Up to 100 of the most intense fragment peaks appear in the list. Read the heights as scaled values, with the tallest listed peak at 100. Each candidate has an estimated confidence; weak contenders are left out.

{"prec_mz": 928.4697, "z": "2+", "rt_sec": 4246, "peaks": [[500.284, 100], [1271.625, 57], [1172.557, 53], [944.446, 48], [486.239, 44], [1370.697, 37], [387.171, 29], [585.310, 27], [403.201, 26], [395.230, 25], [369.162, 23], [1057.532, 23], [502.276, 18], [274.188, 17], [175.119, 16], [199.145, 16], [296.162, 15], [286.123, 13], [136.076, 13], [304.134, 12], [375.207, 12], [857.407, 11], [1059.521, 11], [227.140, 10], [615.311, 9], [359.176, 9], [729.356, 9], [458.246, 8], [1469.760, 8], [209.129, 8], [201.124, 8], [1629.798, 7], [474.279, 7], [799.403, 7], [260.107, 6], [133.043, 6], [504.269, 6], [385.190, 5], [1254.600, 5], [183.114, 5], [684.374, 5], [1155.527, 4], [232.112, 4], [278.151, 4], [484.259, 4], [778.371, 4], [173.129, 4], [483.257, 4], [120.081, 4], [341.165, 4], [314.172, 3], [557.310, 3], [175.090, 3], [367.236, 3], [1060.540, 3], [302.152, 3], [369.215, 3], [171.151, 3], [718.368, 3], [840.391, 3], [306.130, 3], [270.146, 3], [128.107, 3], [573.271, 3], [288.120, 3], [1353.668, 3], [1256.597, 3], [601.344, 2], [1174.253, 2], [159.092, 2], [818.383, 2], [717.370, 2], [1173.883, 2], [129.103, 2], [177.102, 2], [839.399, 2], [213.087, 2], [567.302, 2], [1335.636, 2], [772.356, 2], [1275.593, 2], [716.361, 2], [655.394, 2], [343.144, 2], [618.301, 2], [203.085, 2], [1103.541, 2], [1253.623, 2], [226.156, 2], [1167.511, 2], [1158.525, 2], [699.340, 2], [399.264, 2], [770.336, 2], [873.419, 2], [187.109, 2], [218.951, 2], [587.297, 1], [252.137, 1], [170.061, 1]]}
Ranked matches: {"[+26.0157]-VTC[+57.0215]VVVDISQNDPEVR": "85%"}
Calculated mass: 1854.9146 Da | Mass error: +5.5 ppm | Matched intensity: 70% | Residues the ladder does not order: V1-T2, P13-E14
Identified fragments:
133.043	imm. C(cam)
173.129	internal IS-CO
175.119	y1
183.114	internal IS-H2O
199.145	a2
201.124	internal IS
209.129	b2-H2O
213.087	internal DP
227.140	b2
232.112	internal C[+57.0215]V-CO
260.107	internal C[+57.0215]V
274.188	y2
314.172	internal VVD
359.176	a3
369.162	b3-H2O
387.171	b3
458.246	a4
483.257	y4-NH3
486.239	b4
500.284	y4
557.310	a5
567.302	b5-H2O
585.310	b5
615.311	y5
684.374	b6
729.356	y6
799.403	b7
839.399	y7-H2O
840.391	y7-NH3
857.407	y7
944.446	y8
1057.532	y9
1155.527	y10-NH3
1172.557	y10
1253.623	y11-H2O
1254.600	y11-NH3
1271.625	y11
1353.668	y12-NH3
1370.697	y12
1469.760	y13
1629.798	y14

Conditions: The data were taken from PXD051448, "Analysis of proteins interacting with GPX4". Derived from Homo sapiens. Digestion enzyme: trypsin. Peptides were fragmented with HCD and the spectra were recorded on LTQ Orbitrap.